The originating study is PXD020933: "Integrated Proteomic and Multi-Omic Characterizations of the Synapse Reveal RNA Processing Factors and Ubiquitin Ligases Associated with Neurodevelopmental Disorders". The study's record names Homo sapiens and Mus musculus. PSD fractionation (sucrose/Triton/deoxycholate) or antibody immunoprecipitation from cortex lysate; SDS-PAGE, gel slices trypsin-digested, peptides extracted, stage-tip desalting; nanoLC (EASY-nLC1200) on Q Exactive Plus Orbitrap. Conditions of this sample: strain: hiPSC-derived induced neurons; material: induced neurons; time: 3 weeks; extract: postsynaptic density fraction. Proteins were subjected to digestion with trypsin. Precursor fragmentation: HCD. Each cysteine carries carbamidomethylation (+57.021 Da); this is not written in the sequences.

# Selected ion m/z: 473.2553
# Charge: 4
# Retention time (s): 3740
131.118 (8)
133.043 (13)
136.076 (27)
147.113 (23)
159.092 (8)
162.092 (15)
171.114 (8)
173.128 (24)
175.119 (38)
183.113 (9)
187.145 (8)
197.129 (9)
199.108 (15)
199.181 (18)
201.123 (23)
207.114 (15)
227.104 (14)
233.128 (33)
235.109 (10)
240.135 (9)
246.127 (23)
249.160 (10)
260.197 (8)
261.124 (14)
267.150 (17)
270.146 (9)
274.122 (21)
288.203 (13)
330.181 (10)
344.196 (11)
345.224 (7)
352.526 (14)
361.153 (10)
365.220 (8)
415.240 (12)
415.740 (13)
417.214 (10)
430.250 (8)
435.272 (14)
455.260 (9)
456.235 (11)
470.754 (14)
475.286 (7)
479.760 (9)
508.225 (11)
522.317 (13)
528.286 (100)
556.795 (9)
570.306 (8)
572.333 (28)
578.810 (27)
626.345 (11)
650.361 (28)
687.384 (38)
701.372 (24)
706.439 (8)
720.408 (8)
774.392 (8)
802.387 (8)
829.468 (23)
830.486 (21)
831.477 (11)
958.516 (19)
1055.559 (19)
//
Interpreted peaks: y1 +R 175.119 | y2 +I 288.203 | y3 +F 435.272 | y4 +H 572.333 | y5 +E 701.372 | y6 +K 829.468 | y6++ 415.240 | y7 +E 958.516 | y7++ 479.760 | y8 +P 1055.559 | y8++ 528.286 | y8+++ 352.526 | y9++ +T 578.810 | b2 +FS 235.109 | b4 +LC 508.225 | y7-H2O++ 470.754 | y10-H2O++ 626.345 | b3-H2O 330.181 | a2 207.114 | int(TP-CO) 171.114 | int(SL-CO) 173.128 | int(SL-H2O) 183.113 | int(TP) 199.108 | int(SL) 201.123 | int(PE) 227.104 | int(LC-CO) 246.127 | int(LC) 274.122 | int(SLC) 361.153 | Imm-C(cam) 133.043
Candidate peptides:
1) FSLCILTPEKEHFIR	99%
Elemental formula: C87H136N22O23S
Error: +2.7 ppm
Share of listed intensity explained: 55%
Cleavages seen: 11 of 14
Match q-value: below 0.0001